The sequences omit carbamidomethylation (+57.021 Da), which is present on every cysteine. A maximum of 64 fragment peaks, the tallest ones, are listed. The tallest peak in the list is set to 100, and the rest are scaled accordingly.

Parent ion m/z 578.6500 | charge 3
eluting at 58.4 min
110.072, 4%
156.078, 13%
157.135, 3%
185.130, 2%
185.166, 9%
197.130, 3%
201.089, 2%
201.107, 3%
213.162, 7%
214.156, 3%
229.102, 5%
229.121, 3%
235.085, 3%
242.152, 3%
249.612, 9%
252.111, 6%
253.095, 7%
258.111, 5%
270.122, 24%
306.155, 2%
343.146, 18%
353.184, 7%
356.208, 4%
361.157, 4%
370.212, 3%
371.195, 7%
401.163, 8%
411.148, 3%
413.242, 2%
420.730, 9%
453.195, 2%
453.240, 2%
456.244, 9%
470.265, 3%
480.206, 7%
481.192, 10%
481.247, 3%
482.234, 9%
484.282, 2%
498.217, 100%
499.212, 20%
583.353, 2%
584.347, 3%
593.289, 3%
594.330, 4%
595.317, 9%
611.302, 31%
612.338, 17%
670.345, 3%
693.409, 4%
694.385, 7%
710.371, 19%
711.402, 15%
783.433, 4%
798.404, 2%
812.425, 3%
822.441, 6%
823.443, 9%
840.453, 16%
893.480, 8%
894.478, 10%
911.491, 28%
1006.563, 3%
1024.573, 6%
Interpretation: QIQELVEAIVLPMNH 99%
Calculated mass: 1732.9182 Da
From protein: 26S proteasome regulatory subunit 6A (PSMC3, P17980)
Protein positions: 194-208
Organism: Homo sapiens
Fragment matches:
156.078,y1
270.122,y2
401.163,y3
498.217,y4
249.612,y4(2+)
611.302,y5
306.155,y5(2+)
710.371,y6
242.152,b2
370.212,b3
612.338,b5
840.453,b7
911.491,b8
1024.573,b9
252.111,y2-18
253.095,y2-17
480.206,y4-18
481.192,y4-17
353.184,b3-17
481.247,b4-18
594.330,b5-18
595.317,b5-17
694.385,b6-17
822.441,b7-18
893.480,b8-18
1006.563,b9-18
214.156,a2
584.347,a5
157.135,internal AI-28
185.130,internal AI
185.166,internal LV-28
201.089,internal EA
201.107,internal PM-28
213.162,internal LV
229.102,internal PM
229.121,internal VE
258.111,internal QE
343.146,internal PMN
371.195,internal IQE
413.242,internal LVEA
470.265,internal QELV
484.282,internal IQEL
110.072,imm(H)

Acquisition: The material is from Homo sapiens. Fragmentation: HCD.